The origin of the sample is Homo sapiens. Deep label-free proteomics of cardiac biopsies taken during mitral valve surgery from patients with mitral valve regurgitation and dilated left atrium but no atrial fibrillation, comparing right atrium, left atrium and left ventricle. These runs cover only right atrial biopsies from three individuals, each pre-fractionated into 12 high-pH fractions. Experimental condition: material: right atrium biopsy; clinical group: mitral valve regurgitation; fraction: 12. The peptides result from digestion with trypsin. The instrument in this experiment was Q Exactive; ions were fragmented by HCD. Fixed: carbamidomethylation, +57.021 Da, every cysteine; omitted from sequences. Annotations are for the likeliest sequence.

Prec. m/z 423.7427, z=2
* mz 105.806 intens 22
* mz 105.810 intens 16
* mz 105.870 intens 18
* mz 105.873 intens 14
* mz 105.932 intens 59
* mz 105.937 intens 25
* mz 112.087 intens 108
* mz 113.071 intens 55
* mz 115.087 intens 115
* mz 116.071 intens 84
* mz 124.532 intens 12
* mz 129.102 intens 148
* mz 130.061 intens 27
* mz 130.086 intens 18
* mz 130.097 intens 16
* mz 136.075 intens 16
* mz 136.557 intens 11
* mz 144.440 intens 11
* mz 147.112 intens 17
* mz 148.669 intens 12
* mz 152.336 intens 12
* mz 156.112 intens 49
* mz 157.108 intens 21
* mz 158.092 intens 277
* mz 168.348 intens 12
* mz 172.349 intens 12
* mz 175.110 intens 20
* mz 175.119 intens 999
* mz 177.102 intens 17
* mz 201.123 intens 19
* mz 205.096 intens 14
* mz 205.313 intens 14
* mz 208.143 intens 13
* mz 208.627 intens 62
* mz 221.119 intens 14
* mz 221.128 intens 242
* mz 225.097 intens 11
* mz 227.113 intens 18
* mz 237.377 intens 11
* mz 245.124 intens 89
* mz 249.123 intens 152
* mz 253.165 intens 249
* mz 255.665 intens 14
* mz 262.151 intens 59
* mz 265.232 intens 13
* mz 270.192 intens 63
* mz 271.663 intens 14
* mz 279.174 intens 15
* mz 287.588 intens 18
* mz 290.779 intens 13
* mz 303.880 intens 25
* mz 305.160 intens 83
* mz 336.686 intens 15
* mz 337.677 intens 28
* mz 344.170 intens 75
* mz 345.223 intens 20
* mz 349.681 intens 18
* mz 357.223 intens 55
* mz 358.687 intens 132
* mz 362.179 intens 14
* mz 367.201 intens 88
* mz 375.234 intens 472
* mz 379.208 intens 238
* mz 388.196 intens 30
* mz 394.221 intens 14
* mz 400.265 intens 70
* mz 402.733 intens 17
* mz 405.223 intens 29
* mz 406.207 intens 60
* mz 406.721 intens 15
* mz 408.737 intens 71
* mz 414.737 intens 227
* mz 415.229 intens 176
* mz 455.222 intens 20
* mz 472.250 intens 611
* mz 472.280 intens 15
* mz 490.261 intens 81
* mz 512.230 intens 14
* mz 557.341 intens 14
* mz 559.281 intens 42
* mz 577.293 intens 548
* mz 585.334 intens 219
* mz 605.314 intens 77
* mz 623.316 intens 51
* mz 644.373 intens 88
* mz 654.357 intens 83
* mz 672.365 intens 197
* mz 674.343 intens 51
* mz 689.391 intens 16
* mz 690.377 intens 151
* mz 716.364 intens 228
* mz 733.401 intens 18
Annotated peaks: [(175.119, "y1 +R"), (262.151, "y2 +S"), (375.234, "y3 +L"), (490.261, "y4 +D"), (577.293, "y5 +S"), (733.401, "y6 +R"), (367.201, "y6^2+"), (270.192, "b2 +LR"), (357.223, "b3 +S"), (472.250, "b4 +D"), (585.334, "b5 +L"), (672.365, "b6 +S"), (336.686, "b6^2+"), (157.108, "y1-H2O"), (158.092, "y1-NH3"), (245.124, "y2-NH3"), (559.281, "y5-H2O"), (716.364, "y6-NH3"), (358.687, "y6-NH3^2+"), (253.165, "b2-NH3"), (455.222, "b4-NH3"), (654.357, "b6-H2O"), (557.341, "a5"), (644.373, "a6"), (414.737, "p-H2O^2+"), (415.229, "p-NH3^2+"), (201.123, "internal LS"), (112.087, "imm(R-NH3)")]
Rank 1: LRSDLSR (confidence 99%)
Modified residues: none
Elemental formula: C34H63N13O12
Mass error: -1.3 ppm
Share of listed intensity explained: 66%
Bonds covered: 6 of 6